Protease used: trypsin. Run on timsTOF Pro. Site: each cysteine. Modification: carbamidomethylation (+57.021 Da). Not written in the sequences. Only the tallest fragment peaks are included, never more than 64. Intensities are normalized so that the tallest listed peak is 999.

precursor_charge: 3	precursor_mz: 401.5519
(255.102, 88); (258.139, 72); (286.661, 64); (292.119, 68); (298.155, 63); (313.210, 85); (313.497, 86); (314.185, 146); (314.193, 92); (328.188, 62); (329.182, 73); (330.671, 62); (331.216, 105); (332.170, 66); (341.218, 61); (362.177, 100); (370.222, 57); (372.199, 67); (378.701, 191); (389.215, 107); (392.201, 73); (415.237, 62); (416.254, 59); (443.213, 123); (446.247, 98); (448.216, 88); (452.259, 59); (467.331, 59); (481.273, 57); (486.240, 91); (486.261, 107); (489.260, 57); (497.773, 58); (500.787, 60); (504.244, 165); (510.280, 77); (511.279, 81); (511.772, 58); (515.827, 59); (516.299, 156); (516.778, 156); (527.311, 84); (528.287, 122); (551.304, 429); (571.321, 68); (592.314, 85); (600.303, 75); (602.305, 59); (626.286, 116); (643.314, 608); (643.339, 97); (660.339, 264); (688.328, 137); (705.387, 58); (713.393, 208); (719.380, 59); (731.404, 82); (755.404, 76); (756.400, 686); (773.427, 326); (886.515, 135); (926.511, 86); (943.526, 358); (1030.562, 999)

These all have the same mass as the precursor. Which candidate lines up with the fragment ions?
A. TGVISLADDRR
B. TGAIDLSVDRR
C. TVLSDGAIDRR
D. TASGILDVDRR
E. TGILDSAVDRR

D, TASGILDVDRR. Matched ions (b and y): 3 for A, 3 for B, 3 for C, 9 for D and 3 for E.

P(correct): 99%
Explained peaks: 331.216 -> y2; 446.247 -> y3; 660.339 -> y5; 330.671 -> y5^2; 773.427 -> y6; 886.515 -> y7; 943.526 -> y8; 1030.562 -> y9; 551.304 -> y10^2; 313.210 -> y2-H2O; 314.193 -> y2-NH3; 527.311 -> y4-H2O; 528.287 -> y4-NH3; 643.314 -> y5-NH3; 755.404 -> y6-H2O; 756.400 -> y6-NH3; 378.701 -> y6-NH3^2; 926.511 -> y8-NH3; 328.188 -> int(LDV); 329.182 -> int(ASGI); 443.213 -> int(LDVD)